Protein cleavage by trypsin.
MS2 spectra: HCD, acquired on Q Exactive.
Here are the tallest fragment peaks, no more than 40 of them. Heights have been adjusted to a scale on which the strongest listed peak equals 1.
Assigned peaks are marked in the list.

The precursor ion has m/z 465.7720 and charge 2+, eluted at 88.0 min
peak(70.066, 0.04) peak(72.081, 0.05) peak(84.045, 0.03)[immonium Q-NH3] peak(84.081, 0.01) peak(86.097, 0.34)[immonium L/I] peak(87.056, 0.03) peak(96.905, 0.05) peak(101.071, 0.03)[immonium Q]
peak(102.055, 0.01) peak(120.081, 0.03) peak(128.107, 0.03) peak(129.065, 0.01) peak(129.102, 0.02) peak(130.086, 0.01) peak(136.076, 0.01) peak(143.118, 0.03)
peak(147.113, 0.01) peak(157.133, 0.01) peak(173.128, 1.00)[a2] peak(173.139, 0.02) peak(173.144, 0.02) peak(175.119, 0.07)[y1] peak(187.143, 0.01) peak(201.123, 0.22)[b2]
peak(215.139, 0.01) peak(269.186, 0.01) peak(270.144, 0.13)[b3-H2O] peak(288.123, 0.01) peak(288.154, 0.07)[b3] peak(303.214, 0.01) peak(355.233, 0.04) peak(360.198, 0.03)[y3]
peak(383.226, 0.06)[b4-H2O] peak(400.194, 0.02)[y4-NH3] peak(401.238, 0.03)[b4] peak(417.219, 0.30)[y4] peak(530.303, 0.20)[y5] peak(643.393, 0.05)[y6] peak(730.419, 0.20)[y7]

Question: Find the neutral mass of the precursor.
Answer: Using (m/z − 1.00728) × 2, the mass is 929.529 Da.

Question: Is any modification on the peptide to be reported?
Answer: No reportable modification.

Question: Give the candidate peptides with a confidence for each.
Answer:
  SISLIGGQR 0.99

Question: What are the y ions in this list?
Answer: y1, y3, y4, y5, y6 and y7.